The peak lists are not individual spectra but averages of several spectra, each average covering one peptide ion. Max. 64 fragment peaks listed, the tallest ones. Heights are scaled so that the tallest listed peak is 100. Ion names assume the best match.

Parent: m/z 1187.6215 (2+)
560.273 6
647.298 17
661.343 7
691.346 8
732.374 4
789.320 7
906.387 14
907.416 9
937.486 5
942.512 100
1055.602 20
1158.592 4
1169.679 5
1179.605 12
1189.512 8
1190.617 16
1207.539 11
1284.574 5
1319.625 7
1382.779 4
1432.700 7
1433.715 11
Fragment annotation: 661.34 y6; 732.37 y7; 942.51 y9; 1055.60 y10; 560.27 b5; 647.30 b6; 906.39 b8; 1319.63 b12; 1432.70 b13; 789.32 b7-H2O; 1189.51 b11-NH3; 1433.72 b13 13C
Proposed peptides:
  DLSMLSC[+57.0215]VSNVLLPLAADNTIK | fairly confident
Cleavages seen: 7 of 21

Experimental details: Organism of origin: Zea mays. Precursor fragmentation: CID.